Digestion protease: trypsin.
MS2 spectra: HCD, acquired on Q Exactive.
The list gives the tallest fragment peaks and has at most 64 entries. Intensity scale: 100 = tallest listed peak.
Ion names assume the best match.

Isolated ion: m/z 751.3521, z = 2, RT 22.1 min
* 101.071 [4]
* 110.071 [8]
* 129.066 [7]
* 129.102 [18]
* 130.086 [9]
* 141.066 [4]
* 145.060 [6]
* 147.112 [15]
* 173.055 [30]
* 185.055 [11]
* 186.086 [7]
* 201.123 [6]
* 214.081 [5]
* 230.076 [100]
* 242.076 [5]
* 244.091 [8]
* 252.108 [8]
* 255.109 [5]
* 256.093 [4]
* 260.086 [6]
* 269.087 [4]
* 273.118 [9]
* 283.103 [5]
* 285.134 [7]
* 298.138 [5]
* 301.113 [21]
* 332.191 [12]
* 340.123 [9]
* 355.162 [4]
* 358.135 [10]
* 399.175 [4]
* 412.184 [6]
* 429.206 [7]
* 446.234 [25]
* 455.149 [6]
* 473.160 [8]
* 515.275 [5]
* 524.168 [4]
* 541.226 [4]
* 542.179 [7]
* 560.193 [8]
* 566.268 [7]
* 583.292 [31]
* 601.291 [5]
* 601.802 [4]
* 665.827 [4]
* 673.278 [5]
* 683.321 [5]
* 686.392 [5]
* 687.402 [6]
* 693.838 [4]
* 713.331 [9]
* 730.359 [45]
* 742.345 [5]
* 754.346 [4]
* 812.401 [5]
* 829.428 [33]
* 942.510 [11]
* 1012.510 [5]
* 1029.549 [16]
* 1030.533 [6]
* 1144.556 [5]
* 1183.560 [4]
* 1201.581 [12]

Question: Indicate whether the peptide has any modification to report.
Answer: No reportable modification.

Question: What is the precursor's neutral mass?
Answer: (m/z − 1.00728) × 2 = 1500.690 Da.

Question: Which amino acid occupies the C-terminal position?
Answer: Lysine [K].

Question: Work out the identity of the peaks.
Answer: 147.112 is y1; 332.191 is y3; 446.234 is y4; 583.292 is y5; 730.359 is y6; 829.428 is y7; 942.510 is y8; 1029.549 is y9; 515.275 is y9^2; 1201.581 is y11; 693.838 is y14^2; 173.055 is b2; 230.076 is b3; 301.113 is b4; 358.135 is b5; 473.160 is b6; 560.193 is b7; 673.278 is b8; 129.102 is y1-H2O; 130.086 is y1-NH3; 429.206 is y4-NH3; 566.268 is y5-NH3; 713.331 is y6-NH3; 812.401 is y7-NH3; 1012.510 is y9-NH3; 283.103 is b4-H2O; 340.123 is b5-H2O; 455.149 is b6-H2O; 542.179 is b7-H2O; 145.060 is a2; 273.118 is a4; 742.345 is precursor-H2O^2; 129.066 is internal GA; 186.086 is internal GQ; 201.123 is internal SL; 242.076 is internal GDS-H2O; 244.091 is internal AGD; 252.108 is internal HN; 260.086 is internal GDS; 285.134 is internal FH; 399.175 is internal FHN; 101.071 is immonium Q; 110.071 is immonium H

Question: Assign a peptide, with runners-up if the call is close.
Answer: DGGAGDSLVFHNGQK
Posterior probability: 99%
Other contenders: none

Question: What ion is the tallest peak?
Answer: The peak at m/z 230.076 is b3: the first 3 residues (DGG), charge 1+.